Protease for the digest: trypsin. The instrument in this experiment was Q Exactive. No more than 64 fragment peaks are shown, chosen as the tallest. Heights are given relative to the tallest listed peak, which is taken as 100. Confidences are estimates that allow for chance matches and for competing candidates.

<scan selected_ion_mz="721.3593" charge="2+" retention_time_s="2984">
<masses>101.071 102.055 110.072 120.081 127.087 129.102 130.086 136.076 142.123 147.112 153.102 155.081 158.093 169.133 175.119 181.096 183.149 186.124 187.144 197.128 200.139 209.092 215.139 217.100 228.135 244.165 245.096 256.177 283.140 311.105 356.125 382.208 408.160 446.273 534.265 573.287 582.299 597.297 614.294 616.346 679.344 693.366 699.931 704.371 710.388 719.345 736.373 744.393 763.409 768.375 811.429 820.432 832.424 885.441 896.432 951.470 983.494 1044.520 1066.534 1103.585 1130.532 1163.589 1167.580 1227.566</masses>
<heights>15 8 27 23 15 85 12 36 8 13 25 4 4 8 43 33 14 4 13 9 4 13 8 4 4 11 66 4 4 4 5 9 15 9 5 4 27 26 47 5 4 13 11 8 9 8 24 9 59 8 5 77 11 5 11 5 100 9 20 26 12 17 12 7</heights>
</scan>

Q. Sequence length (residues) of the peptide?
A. Residue count: 13.

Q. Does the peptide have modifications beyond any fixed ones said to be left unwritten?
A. Yes, it bears oxidation on M4.

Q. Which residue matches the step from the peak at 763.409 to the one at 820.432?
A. Taking the difference yields 57.023, in agreement with glycine (G), residue mass 57.021.

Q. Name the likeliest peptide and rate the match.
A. LTPM[+15.9949]YGPGYTGLR (prob. 99%)

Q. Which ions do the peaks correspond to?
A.
m/z 983.494: y9
m/z 820.432: y8
m/z 763.409: y7
m/z 614.294: y11++
m/z 175.119: y1
m/z 136.076: immonium Y
m/z 582.299: y11-CH4SO++
m/z 1066.534: y10-CH4SO
m/z 1163.589: y11-CH4SO
m/z 408.160: internal-PM[+15.9949]Y
m/z 187.144: a2
m/z 1130.532: y10
m/z 446.273: y4
m/z 197.128: b2-H2O
m/z 382.208: y7++
m/z 215.139: b2
m/z 158.093: y1-NH3

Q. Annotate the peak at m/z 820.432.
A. At m/z 820.432: y8, corresponding to the last 8 residues (GPGYTGLR), charge 1+.

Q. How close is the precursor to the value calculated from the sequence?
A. Theoretical m/z 721.3608; mass error -2.1 ppm.

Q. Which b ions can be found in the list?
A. b2.